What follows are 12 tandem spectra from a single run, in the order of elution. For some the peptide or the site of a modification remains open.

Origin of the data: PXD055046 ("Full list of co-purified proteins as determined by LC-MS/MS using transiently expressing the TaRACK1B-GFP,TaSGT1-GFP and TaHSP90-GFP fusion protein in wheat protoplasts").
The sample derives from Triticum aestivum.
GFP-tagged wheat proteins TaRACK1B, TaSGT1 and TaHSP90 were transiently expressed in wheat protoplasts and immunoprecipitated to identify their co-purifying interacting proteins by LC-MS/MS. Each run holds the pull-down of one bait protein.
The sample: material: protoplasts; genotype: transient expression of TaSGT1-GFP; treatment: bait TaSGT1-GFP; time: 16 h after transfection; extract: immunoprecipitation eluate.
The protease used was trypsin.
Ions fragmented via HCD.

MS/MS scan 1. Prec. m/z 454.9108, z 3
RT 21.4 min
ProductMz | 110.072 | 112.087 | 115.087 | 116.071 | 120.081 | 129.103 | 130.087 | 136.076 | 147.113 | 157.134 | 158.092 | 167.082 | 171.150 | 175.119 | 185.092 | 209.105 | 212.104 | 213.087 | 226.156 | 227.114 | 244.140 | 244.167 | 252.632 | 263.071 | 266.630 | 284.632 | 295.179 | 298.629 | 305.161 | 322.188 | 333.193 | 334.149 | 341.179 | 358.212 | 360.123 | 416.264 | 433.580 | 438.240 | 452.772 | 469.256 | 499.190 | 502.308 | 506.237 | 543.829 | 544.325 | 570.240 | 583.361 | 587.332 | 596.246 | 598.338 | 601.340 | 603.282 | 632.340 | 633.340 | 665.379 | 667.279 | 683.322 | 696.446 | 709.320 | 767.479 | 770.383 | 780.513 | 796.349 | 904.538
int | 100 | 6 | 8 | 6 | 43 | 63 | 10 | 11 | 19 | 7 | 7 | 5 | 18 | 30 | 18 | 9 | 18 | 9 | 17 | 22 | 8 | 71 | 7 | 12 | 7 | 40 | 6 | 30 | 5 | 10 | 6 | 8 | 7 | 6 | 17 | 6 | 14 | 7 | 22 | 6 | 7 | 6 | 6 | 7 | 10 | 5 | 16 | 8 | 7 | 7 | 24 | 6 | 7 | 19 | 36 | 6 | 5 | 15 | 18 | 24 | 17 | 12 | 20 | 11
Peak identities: {"y1": 147.113, "y2": 244.167, "y3": 358.212, "y5": 583.361, "y6": 696.446, "y7": 767.479, "y8": 904.538, "y8^2": 452.772, "y9^2": 502.308, "y11^2": 633.340, "b2": 213.087, "b3": 360.123, "b5": 596.246, "b5^2": 298.629, "b6^2": 334.149, "y1-H2O": 129.103, "y1-NH3": 130.087, "y2-H2O": 226.156, "y3-NH3": 341.179, "y4-NH3": 438.240, "y11-CH4SO^2": 601.340, "a2": 185.092, "parent-CH4SO^3": 433.580, "int. HA": 209.105, "int. PN": 212.104, "int. DM[Oxidation]": 263.071, "int. HAL": 322.188, "H immonium": 110.072}
Interpretation: PDM[Oxidation]VHALKPNPK (0.99)
Matched intensity: 58%
Precursor neutral mass: 1361.711 Da
Peptide ends: one end was not made by the enzyme

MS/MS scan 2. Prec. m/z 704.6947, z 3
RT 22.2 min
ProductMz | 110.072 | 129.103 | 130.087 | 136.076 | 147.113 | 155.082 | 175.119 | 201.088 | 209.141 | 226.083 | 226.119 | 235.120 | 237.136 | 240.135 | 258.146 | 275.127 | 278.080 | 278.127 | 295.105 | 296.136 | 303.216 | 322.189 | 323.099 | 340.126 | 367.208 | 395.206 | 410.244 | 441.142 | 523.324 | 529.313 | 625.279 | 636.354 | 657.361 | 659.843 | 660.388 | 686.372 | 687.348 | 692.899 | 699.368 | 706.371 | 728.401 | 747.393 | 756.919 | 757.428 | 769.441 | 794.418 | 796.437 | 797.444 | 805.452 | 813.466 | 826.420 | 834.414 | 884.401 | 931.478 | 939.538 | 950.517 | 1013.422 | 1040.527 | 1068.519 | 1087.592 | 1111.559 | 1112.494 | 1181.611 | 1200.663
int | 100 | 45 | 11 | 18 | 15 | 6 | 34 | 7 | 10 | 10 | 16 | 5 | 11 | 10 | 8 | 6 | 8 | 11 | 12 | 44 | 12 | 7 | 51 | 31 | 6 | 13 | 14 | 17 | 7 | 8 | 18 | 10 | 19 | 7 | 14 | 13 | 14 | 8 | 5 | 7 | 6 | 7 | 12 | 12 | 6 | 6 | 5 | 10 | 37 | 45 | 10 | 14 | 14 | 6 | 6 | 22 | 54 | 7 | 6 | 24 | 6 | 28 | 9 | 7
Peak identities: {"y1": 175.119, "y2": 303.216, "y7": 813.466, "y8": 950.517, "y9": 1087.592, "y10": 1200.663, "y11^2": 636.354, "y12^2": 692.899, "y14^2": 756.919, "y15^2": 805.452, "b2": 226.083, "b3": 340.126, "y7-NH3": 796.437, "b3-NH3": 323.099, "int. PG": 155.082, "int. AE": 201.088, "int. PGA": 226.119, "int. HP": 235.120, "int. EK-H2O": 240.135, "int. EK": 258.146, "int. HH": 275.127, "int. AIH": 322.189, "int. PGAIA": 410.244, "int. PGAIAI": 523.324, "H immonium": 110.072, "Y immonium": 136.076, "y14^2 iso1": 757.428}
Interpretation: D[Dehydrated]QNYPGAIAIHHPNVAEKR (0.85); none of these (0.15)
Matched intensity: 51%
Protein match: Protease 1 (P15636)
Protein positions: 343-361
Precursor neutral mass: 2111.062 Da

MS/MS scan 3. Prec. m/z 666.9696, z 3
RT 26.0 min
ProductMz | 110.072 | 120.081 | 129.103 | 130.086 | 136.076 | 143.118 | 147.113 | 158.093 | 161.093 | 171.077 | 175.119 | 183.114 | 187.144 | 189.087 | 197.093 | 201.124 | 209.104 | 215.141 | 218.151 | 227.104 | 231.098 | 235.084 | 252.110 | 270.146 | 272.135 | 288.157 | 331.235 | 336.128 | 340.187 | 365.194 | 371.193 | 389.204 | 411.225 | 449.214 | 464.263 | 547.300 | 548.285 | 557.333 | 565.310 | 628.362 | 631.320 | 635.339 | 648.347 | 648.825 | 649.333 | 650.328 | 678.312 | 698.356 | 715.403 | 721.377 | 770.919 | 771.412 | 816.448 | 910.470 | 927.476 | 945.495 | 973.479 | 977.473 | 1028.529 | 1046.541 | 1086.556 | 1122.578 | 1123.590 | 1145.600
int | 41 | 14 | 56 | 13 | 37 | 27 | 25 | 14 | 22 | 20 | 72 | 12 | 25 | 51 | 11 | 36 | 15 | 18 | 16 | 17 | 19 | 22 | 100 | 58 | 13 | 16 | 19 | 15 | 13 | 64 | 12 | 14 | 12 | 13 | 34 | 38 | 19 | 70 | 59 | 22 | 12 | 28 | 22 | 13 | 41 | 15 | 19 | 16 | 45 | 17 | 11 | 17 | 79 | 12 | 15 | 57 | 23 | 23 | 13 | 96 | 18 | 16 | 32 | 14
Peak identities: {"y1": 175.119, "y6": 698.356, "y13^2": 678.312, "y1-NH3": 158.093, "H immonium": 110.072}
Interpretation: EASDLQPSN[Deamidated]GETASADIHR (0.40); none of these (0.60)
Precursor neutral mass: 1997.887 Da

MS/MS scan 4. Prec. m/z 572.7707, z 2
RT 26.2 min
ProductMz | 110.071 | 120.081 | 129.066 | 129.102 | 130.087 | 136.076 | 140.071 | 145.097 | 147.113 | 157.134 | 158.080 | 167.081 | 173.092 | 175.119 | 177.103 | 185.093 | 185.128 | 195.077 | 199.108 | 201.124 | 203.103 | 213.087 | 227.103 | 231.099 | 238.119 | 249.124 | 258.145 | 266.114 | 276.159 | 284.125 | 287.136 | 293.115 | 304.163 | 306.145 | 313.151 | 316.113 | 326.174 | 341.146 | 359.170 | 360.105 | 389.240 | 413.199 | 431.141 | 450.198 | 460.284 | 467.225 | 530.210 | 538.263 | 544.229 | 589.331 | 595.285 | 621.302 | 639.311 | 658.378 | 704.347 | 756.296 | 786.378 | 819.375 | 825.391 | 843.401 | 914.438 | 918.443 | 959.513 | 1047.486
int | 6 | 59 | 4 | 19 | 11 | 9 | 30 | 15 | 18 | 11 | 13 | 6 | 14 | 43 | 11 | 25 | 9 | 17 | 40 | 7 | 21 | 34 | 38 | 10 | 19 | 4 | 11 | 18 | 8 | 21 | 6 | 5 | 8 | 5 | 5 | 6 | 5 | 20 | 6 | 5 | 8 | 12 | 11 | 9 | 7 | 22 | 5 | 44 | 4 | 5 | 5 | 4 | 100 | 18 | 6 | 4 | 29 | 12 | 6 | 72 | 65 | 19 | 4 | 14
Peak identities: {"y1": 147.113, "y2": 276.159, "y3": 389.240, "y6": 704.347, "y7": 819.375, "y8": 918.443, "y9": 1047.486, "b2": 227.103, "b3": 326.174, "y1-H2O": 129.102, "y1-NH3": 130.087, "y2-H2O": 258.145, "a2": 199.108}
Interpretation: PEVDDEALEK (0.99)
Matched intensity: 19%
Protein match: Beta-lactoglobulin (LGB, P02754)
Protein positions: 142-151
Precursor neutral mass: 1143.527 Da
Peptide ends: one end was not made by the enzyme

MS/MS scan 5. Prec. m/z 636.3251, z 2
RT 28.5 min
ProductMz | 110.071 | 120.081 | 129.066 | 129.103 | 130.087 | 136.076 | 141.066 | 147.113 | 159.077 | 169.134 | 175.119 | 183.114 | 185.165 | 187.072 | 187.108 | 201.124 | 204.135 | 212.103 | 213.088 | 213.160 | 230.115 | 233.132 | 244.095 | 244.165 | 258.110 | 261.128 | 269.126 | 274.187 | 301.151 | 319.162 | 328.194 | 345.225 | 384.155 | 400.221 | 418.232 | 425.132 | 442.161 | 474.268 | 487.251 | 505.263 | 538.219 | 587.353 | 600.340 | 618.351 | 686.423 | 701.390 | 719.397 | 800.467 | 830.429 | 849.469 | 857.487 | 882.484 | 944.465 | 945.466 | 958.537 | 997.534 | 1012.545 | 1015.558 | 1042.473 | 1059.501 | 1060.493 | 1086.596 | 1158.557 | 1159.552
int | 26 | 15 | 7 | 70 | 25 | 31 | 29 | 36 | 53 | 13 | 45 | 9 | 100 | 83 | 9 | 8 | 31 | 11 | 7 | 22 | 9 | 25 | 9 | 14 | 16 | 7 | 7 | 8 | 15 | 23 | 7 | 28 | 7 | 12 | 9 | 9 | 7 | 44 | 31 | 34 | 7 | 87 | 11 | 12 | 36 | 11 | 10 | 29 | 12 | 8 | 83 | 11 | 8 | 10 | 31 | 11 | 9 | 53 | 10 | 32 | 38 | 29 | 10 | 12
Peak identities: {"y1": 147.113, "y2": 204.135, "y3": 319.162, "y4": 418.232, "y5": 505.263, "y6": 618.351, "y7": 719.397, "y8": 830.429, "y9": 944.465, "y10": 1059.501, "y11": 1158.557, "b2": 213.160, "y1-H2O": 129.103, "y1-NH3": 130.087, "y2-NH3": 187.108, "y3-H2O": 301.151, "y4-H2O": 400.221, "y5-H2O": 487.251, "y6-H2O": 600.340, "y7-H2O": 701.390, "y10-NH3": 1042.473, "a2": 185.165, "int. DNE[Dehydrated]T": 442.161, "y11 iso1": 1159.552}
Interpretation: IVDNE[Dehydrated]TISVDGK (0.40); IVDNET[Dehydrated]ISVDGK (0.30); IVDNETIS[Dehydrated]VDGK (0.05); IVD[Dehydrated]NETISVDGK (0.05); none of these (0.20)
Precursor neutral mass: 1270.636 Da

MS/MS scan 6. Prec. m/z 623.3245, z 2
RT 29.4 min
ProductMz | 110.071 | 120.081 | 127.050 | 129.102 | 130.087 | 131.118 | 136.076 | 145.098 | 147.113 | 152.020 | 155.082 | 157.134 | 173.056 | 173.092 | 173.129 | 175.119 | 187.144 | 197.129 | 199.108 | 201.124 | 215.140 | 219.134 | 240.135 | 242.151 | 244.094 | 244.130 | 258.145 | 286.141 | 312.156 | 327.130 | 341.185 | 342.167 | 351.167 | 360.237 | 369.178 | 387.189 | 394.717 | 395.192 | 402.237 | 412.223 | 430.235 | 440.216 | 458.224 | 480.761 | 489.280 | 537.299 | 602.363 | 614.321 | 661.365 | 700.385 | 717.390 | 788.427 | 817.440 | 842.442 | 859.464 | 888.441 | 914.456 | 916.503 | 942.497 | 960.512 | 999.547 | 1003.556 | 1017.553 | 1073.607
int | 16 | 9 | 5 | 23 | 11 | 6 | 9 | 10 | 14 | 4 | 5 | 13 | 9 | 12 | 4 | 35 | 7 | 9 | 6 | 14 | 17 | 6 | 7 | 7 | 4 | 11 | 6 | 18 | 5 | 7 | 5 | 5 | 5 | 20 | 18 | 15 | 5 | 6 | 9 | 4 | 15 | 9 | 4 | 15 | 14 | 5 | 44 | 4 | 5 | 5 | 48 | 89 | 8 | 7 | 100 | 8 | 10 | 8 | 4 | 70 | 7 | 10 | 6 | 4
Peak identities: {"y1": 175.119, "y3": 360.237, "y4": 489.280, "y5": 602.363, "y6": 717.390, "y7": 788.427, "y7^2": 394.717, "y8": 859.464, "y8^2": 430.235, "y9": 960.512, "y9^2": 480.761, "y10": 1073.607, "y10^2": 537.299, "b2": 173.056, "b3": 286.141, "b4": 387.189, "b5": 458.224, "y8-NH3": 842.442, "y9-H2O": 942.497, "b4-H2O": 369.178, "b5-H2O": 440.216, "a3": 258.145, "parent-H2O^2": 614.321, "int. TA-CO": 145.098, "int. TA-H2O": 155.082, "int. TA": 173.092, "int. LT-CO": 187.144, "int. LT-H2O": 197.129, "int. LT": 215.140, "int. TAA": 244.130}
Interpretation: GDLTAADLEGKR (0.99)
Matched intensity: 70%
Precursor neutral mass: 1244.634 Da
Peptide ends: one end was not made by the enzyme

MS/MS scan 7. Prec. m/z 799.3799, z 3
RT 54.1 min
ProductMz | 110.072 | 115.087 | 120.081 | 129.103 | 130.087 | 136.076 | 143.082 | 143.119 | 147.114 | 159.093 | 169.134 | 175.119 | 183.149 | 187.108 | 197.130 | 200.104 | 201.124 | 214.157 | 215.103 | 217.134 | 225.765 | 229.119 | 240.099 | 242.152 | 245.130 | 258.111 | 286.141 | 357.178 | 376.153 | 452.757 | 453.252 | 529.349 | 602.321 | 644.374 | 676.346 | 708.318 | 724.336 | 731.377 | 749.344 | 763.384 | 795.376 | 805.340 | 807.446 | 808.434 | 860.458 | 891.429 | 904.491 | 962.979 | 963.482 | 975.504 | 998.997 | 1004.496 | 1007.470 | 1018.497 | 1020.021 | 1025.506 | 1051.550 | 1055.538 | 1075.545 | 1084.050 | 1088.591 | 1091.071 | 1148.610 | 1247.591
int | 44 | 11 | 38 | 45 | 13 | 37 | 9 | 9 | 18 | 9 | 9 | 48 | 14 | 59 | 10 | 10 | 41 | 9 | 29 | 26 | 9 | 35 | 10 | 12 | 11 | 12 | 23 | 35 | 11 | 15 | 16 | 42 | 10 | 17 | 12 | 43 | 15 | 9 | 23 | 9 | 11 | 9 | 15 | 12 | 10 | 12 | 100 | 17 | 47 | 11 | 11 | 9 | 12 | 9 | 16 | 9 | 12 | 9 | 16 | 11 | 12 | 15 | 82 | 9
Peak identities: {"y1": 175.119, "y9": 975.504, "y10": 1088.591, "b2": 143.082, "b3": 200.104, "a2": 115.087, "H immonium": 110.072, "Y immonium": 136.076}
Interpretation: AAGMADGSYTIMHLDLASLDSVR with an M+2 precursor (0.30); none of these (0.70)
Precursor neutral mass: 2395.118 Da (M+2 peak)

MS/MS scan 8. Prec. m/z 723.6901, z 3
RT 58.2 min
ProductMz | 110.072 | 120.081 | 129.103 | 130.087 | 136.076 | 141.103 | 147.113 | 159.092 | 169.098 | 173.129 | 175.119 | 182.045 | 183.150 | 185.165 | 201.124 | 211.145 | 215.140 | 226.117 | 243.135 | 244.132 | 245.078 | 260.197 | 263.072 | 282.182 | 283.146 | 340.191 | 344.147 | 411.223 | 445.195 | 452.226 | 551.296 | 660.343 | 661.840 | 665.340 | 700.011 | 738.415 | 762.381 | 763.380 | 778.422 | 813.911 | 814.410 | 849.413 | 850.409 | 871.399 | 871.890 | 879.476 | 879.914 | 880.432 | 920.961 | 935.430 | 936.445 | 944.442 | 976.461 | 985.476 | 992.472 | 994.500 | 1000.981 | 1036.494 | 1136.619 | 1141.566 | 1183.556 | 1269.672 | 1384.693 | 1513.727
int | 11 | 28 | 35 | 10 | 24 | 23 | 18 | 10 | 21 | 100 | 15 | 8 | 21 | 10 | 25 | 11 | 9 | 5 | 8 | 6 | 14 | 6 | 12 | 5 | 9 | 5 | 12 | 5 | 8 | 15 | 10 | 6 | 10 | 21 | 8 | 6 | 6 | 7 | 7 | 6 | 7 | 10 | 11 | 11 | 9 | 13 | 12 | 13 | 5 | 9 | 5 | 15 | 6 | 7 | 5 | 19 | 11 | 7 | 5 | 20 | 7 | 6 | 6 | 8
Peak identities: {"y1": 147.113, "y2": 260.197, "y12^2": 661.840, "y16^2": 879.914, "y17^2": 944.442, "y18^2": 1000.981, "y19^3": 700.011, "b2": 169.098, "b3": 282.182, "b4": 411.223, "y1-H2O": 129.103, "y1-NH3": 130.087, "y16-NH3^2": 871.399, "y17-H2O^2": 935.430, "y18-NH3^2": 992.472, "a2": 141.103, "Y immonium": 136.076}
Interpretation: APLESYADIGGLDAQIQEIK + a potassium ion in place of a proton (+37.956 Da) (site open) (0.40); none of these (0.60)
Precursor neutral mass: 2168.048 Da

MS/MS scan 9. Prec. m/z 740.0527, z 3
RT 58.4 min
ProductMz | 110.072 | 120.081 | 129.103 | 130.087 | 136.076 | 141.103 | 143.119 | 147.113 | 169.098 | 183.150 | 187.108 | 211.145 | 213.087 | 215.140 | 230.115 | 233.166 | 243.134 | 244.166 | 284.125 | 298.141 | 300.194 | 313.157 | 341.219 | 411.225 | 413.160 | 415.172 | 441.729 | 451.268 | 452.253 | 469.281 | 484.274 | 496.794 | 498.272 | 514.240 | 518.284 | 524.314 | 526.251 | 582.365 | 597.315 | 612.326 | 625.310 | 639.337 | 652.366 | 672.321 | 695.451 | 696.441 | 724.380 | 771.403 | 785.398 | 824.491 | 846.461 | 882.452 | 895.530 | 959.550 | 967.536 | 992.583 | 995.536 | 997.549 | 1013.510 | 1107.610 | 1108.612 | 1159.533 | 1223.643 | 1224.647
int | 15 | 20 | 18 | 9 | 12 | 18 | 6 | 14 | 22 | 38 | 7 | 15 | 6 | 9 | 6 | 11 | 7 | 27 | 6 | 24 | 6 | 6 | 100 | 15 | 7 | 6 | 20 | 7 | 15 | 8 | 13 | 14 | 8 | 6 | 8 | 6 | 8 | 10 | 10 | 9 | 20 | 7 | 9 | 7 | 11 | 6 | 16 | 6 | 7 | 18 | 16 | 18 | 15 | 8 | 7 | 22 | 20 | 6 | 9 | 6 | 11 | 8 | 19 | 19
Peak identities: {"y1": 147.113, "y4": 518.284, "y7": 846.461, "y8": 959.550, "b2": 243.134, "b6": 771.403, "b10": 1159.533, "y1-H2O": 129.103, "y1-NH3": 130.087, "b9-NH3^2": 514.240, "a2": 215.140}
Interpretation: LEDKWVADSDVITQVLEEK with an M+1 precursor (0.90)
Matched intensity: 13%
Precursor neutral mass: 2217.136 Da (M+1 peak)

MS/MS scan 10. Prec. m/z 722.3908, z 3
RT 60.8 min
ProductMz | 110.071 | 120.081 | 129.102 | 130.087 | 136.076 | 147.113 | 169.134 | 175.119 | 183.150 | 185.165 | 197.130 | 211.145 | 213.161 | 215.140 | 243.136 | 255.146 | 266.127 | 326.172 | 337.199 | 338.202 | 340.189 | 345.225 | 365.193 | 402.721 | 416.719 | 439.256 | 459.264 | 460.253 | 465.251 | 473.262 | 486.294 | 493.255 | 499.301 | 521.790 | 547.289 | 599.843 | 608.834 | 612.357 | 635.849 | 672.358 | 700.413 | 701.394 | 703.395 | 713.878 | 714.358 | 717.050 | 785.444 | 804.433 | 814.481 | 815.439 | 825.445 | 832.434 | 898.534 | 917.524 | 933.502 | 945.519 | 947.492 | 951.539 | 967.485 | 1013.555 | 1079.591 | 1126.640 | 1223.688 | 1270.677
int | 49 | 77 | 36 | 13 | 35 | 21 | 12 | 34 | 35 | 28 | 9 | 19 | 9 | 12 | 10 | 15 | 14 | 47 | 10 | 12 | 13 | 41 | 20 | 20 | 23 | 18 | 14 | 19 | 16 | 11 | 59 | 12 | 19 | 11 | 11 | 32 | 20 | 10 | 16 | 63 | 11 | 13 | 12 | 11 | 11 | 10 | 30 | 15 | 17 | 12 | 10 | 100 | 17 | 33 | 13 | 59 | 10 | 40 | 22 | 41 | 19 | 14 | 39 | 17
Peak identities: {"y1": 175.119, "y6": 700.413, "y7": 815.439, "y10^2": 599.843, "b2": 213.161, "b9": 967.485, "b15^2": 825.445, "b17^2": 947.492, "y2-NH3": 255.146, "y5-NH3": 612.357, "a2": 185.165, "F immonium": 120.081}
Interpretation: LVQFATGIDNIRDAIPFPR plus a sodium ion in place of a proton (+21.982 Da), site not determined (0.25); DGPPLDTAGIGAAARVRDALTK (0.10); none of these (0.65)
Precursor neutral mass: 2164.151 Da

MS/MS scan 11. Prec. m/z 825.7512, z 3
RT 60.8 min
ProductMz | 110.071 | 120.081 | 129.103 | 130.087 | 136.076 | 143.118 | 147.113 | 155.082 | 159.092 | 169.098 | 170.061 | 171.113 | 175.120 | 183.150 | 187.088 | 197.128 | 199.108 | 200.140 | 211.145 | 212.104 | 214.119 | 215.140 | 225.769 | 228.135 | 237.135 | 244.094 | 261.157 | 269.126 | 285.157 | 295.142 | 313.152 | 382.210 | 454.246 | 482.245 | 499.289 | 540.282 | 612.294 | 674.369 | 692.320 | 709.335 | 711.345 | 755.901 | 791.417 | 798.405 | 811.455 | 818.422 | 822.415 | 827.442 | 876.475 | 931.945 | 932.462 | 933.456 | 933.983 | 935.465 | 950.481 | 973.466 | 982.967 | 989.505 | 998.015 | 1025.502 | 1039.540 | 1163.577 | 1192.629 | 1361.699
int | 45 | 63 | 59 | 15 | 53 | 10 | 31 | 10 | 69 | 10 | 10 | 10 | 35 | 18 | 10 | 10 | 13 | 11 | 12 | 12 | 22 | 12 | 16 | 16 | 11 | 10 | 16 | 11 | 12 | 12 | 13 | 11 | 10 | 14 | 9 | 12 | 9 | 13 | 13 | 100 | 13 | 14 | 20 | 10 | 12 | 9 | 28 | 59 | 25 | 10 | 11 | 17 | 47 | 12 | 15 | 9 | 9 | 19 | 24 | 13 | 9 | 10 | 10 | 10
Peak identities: {"y1": 147.113, "y2": 261.157, "y6": 709.335, "y7": 822.415, "y8": 950.481, "y12": 1361.699, "b2": 214.119, "b3": 285.157, "b5": 499.289, "y1-H2O": 129.103, "y1-NH3": 130.087, "y8-NH3": 933.456, "b10-H2O": 1025.502, "int. PTN-H2O": 295.142, "int. PTN": 313.152, "int. PTNVQ": 540.282, "Y immonium": 136.076}
Interpretation: VNATLMNIADAPTNVQLPGMYNK (0.90)
Matched intensity: 35%
Precursor neutral mass: 2474.232 Da
Peptide ends: one end was not made by the enzyme

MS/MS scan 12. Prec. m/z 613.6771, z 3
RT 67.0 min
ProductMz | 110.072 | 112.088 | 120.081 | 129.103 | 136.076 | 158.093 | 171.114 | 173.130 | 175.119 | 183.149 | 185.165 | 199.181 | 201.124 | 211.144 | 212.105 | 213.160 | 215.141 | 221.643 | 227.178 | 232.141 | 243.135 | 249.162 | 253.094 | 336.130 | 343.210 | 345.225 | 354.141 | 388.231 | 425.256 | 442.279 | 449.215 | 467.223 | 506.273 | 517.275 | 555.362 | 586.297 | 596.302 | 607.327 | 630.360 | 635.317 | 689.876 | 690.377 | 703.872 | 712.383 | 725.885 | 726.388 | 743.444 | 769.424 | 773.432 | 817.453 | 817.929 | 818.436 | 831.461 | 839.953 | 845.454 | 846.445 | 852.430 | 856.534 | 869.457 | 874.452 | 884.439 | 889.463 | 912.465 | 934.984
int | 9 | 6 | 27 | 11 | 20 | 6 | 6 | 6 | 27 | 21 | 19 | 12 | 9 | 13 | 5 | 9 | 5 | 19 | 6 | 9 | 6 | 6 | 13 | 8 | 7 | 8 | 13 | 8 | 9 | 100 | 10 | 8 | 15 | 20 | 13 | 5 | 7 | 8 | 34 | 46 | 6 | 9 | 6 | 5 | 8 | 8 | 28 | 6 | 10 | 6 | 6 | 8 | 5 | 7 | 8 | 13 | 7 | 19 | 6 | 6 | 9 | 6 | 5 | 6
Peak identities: {"y1": 175.119, "y3": 388.231, "y4": 517.275, "y5": 630.360, "y6": 743.444, "y7": 856.534, "b2": 213.160, "b9": 884.439, "y1-NH3": 158.093, "y14-H2O^2": 769.424, "a2": 185.165, "R-NH3 immonium": 112.088}
Interpretation: LVADLEN[Deamidated]GAVLLLENVR (0.90)
Matched intensity: 24%
Precursor neutral mass: 1838.009 Da